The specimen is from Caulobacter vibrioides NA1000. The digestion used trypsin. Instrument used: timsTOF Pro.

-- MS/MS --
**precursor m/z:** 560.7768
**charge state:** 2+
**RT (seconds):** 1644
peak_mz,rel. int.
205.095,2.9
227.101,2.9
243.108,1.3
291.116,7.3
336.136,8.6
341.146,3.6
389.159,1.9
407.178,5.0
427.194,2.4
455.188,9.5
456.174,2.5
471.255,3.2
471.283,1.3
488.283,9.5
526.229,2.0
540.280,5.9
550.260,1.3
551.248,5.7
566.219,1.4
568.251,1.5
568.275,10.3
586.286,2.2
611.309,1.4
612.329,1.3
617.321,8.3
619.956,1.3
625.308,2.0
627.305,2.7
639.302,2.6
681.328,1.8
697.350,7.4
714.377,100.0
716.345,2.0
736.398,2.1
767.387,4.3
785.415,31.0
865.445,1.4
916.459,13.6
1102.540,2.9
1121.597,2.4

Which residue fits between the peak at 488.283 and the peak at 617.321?
A residue mass of 129.043, that of glutamate (E), matches the observed gap of 129.038.

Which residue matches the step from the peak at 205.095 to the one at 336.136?
Gap: 131.041 | Match: methionine (M) | Residue mass: 131.040

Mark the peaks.
488.283  y4
617.321  y5
714.377  y6
785.415  y7
916.459  y8
205.095  b2
336.136  b3
407.178  b4
471.255  y4-NH3
697.350  y6-NH3
389.159  b4-H2O
227.101  int(PE)
341.146  int(PEN)
455.188  int(PENN)
568.275  int(PENNI)

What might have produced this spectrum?
GFMAPENNIK (high)

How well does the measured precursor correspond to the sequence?
The deviation from the calculated m/z of 560.7764 is +0.7 ppm.

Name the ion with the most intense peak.
The peak at m/z 714.377 is the ion y6, which here means the last 6 residues (PENNIK), charge 1+.